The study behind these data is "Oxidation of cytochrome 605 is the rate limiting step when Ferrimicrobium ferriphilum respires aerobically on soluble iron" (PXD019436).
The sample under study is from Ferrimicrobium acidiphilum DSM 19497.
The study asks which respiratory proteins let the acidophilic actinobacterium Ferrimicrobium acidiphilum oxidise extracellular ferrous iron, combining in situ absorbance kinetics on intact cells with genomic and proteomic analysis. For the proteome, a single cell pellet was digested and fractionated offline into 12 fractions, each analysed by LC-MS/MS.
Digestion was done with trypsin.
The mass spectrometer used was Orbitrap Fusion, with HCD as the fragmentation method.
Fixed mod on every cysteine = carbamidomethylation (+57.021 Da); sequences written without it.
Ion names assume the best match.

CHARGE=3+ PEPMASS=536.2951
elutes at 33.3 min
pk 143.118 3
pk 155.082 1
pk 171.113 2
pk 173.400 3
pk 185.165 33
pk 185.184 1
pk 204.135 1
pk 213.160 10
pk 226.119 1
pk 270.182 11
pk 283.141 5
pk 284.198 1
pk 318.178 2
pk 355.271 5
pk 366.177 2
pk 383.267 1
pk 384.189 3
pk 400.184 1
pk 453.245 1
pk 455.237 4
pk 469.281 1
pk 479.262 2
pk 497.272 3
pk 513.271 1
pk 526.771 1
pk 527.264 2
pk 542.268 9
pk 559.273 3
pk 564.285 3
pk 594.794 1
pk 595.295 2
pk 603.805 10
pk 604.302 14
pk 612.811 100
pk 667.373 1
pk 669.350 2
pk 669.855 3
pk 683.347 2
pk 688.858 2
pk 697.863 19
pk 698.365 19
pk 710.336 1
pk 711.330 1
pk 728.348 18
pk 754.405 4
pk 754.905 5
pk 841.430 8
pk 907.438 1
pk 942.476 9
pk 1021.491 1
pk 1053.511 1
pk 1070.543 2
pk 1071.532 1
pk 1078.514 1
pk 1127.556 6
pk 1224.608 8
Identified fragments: {"internal IG-CO": 143.118, "internal PG": 155.082, "internal IG": 171.113, "a2": 185.165, "y2": 204.135, "b2": 213.160, "b3": 270.182, "internal PGQ": 283.141, "internal IGL": 284.198, "y3": 318.178, "a4": 355.271, "b4": 383.267, "internal PGQT": 384.189, "y4": 455.237, "internal PGQTI": 497.272, "y9-H2O++": 526.771, "y9-NH3++": 527.264, "y5": 542.268, "y10++": 564.285, "y11-H2O++": 603.805, "y11-NH3++": 604.302, "y11++": 612.811, "y12++": 669.350, "y12++ iso1": 669.855, "internal PGQTIW": 683.347, "y13-H2O++": 688.858, "y13++": 697.863, "y13++ iso1": 698.365, "y6-H2O": 710.336, "y6": 728.348, "y14++": 754.405, "y14++ iso1": 754.905, "y7": 841.430, "y8": 942.476, "y9-NH3": 1053.511, "y9": 1070.543, "y10": 1127.556, "y11": 1224.608}
Rank 1: VIGLPGQTIWSHNGK
Conf.: very strong, 99%
Modified residues: none
Molecular formula: C73H115N21O20
Theoretical neutral mass: 1605.8627 Da
Explained intensity: 92%
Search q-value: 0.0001
Observed mass: 1605.863 Da
Order not fixed by the main ion series: G14-K15